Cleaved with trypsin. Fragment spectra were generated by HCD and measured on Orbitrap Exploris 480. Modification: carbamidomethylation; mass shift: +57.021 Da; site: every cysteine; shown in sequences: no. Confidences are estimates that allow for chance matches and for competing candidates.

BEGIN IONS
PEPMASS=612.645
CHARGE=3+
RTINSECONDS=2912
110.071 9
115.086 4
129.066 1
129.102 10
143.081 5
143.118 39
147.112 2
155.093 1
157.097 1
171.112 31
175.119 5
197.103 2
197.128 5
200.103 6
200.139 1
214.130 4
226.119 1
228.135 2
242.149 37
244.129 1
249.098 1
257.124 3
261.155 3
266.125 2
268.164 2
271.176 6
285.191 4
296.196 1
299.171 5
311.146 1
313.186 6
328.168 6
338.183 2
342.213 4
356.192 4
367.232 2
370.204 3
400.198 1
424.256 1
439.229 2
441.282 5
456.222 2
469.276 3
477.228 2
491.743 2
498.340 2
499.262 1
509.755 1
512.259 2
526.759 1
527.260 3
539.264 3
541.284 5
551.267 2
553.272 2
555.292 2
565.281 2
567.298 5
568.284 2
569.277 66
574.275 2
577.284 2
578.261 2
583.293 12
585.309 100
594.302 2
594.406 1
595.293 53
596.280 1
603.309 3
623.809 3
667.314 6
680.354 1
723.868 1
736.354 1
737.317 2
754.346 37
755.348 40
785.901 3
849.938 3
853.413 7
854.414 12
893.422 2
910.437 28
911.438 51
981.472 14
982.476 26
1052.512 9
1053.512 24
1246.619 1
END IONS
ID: HQVVRPDADEVISENK (confidence 90%)
PTMs: none | Formula: C77H126N24O28 | Theoretical neutral mass: 1834.9173 Da | Explained intensity: 6% | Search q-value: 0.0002 | Protein: Conserved hypothetical exported protein (RL4158, Q1MBN6) | Measured neutral mass: 1834.913 Da
Marked peaks: imm. H at 110.071 | y1-H2O at 129.102 | y1 at 147.112 | y2-NH3 at 244.129 | b2-NH3 at 249.098 | y2 at 261.155 | b2 at 266.125 | y4 at 477.228 | b9²⁺ at 509.755 | b10²⁺ at 574.275 | b11²⁺ at 623.809 | b12²⁺ at 680.354 | b13²⁺ at 723.868 | y14²⁺ at 785.901 | y15²⁺ at 849.938 | b11 at 1246.619
Another precursor seems to contribute: GIAAGVSNNTYR, 2+, precursor 611.81. Ions: b2 at 171.112 | y1 at 175.119 | b3 at 242.149 | b4 at 313.186 | y2 at 338.183 | b5 at 370.204 | y3 at 439.229 | b6 at 469.276 | y4 at 553.272 | y5 at 667.314 | y6 at 754.346 | y7 at 853.413 | y8 at 910.437 | y9 at 981.472 | y10 at 1052.512